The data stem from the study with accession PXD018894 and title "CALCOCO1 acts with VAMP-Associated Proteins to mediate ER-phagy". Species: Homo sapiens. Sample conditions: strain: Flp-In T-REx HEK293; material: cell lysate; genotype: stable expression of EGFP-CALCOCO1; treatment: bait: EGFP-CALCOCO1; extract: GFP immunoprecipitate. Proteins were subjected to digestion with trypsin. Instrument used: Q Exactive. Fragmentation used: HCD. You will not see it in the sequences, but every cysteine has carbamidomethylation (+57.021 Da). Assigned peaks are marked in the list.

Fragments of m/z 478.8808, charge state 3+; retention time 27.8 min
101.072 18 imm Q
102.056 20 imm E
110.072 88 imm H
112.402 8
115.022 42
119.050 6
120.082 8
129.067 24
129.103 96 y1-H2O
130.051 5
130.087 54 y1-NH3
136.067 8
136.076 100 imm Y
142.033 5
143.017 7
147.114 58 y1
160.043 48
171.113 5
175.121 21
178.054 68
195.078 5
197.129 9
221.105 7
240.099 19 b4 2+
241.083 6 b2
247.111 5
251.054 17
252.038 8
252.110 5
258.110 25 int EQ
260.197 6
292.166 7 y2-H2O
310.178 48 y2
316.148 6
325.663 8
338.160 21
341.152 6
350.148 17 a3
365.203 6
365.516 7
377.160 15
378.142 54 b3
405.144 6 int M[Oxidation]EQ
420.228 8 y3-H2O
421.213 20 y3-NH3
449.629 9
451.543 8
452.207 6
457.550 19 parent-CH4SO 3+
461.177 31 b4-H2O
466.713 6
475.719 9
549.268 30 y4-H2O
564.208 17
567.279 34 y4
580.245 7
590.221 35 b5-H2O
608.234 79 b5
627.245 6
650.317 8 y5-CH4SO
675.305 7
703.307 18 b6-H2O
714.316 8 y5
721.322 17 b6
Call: [Gln->pyro-Glu]-QEHTELM[Oxidation]EQYK - 0.99
Modified residues: cyclisation to pyroglutamate on the N-terminus and oxidation on M7
Elemental formula: C61H91N15O23S
Intensity explained: 67%
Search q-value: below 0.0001
From protein: Calcium-binding and coiled-coil domain-containing protein 1 (CALCOCO1, Q9P1Z2)
Protein positions: 193-203
Order taken from the database: Q1-E2, E8-Q9